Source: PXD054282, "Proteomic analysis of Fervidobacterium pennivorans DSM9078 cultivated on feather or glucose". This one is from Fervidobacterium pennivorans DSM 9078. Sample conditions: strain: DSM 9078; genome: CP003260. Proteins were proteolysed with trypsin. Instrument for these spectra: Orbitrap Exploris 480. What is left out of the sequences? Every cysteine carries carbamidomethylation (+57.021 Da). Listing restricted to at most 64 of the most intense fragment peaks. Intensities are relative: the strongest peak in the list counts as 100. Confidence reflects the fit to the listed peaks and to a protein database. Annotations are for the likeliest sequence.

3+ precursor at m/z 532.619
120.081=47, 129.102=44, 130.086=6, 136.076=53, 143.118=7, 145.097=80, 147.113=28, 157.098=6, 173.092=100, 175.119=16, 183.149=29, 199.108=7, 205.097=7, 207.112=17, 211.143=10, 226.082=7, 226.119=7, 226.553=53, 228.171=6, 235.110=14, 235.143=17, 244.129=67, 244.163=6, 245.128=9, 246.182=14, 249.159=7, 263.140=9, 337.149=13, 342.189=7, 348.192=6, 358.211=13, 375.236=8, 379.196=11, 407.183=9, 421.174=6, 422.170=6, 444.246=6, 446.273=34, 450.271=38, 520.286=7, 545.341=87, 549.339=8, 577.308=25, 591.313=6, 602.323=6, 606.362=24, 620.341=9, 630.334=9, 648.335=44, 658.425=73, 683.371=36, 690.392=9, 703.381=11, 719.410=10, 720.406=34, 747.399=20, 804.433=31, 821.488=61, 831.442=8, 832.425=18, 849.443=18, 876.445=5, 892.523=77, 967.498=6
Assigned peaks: 120.081 F immonium, 648.335 b6, 129.102 y1-H2O, 450.271 y4, 720.406 y7, 147.113 y1, 606.362 y6, 747.399 b7, 832.425 y8-NH3, 849.443 y8, 246.182 y2, 703.381 y7-NH3, 719.410 a7, 211.143 b2-NH3, 620.341 a6, 549.339 y5, 831.442 y8-H2O, 375.236 y3-H2O, 130.086 y1-NH3, 444.246 b4, 421.174 int(ESFG), 591.313 b5, 228.171 b2, 876.445 b8
ID: KVESFGVENGVGFVK
ID confidence: 0.99
Calculated monoisotopic mass: 1594.8355 Da
Intensity explained: 29%
Protein's organism: Fervidobacterium pennivorans
Precursor neutral mass: 1594.835 Da
Cleavage: one end was not made by the enzyme
Order taken from the database: K1-V2, E3-S4, G12-F13